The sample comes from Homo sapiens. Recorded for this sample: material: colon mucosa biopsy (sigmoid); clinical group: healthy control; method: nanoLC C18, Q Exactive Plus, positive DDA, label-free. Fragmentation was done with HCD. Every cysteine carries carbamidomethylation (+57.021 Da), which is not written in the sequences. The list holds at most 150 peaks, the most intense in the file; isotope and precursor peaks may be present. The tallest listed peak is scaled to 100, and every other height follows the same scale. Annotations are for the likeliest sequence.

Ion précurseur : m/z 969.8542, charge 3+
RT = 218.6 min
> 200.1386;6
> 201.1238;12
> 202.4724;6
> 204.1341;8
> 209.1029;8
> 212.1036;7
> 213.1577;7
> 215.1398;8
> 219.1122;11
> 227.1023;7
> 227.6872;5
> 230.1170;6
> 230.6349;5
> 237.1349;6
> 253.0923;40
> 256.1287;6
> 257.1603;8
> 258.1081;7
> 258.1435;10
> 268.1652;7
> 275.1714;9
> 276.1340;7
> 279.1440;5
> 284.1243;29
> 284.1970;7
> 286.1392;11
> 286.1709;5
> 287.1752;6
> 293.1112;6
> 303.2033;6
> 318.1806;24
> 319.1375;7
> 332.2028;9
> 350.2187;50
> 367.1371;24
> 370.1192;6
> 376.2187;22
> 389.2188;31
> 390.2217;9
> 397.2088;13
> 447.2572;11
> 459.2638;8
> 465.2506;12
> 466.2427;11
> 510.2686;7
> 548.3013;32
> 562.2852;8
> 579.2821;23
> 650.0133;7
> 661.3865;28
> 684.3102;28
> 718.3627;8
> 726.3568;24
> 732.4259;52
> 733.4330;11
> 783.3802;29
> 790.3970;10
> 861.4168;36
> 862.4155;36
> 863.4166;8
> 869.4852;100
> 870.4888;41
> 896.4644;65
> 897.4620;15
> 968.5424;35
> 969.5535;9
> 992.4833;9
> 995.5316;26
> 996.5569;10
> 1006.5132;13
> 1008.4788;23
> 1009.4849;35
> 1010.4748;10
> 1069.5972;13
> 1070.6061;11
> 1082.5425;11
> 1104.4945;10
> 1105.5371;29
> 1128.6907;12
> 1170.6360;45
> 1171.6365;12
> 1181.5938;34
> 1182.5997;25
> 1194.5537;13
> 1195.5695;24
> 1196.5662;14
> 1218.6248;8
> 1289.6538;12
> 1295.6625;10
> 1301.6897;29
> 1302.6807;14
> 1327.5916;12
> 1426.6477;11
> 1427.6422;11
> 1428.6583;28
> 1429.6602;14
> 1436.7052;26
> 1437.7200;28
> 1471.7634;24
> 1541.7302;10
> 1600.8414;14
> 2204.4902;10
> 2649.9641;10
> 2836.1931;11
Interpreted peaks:
275.1714,y2
376.2187,y3
447.2572,y4
548.3013,y5
661.3865,y6
732.4259,y7
869.4852,y8
1069.5972,y10
1170.6360,y11
1301.6897,y12
1600.8414,y15
257.1603,y2-H2O
258.1435,y2-NH3
1289.6538,y24-NH3++
286.1392,internal VEG
318.1806,internal FGI
319.1375,internal NFG
350.2187,internal VIH
367.1371,internal HDN
733.4330,y7 13C
870.4888,y8 13C
1070.6061,y10 13C
1171.6365,y11 13C
Shortlist:
#1 LAKVIHDNFGIVEGLMTTVHAITATQK, probability 0.90
PTMs: none; Mass error: -9.6 ppm; Protein: Glyceraldehyde-3-phosphate dehydrogenase (GAPDH, P04406); Protein's organism: Homo sapiens; Order taken from the database: L1-V12, E13-L15, T18-V19, Q26-K27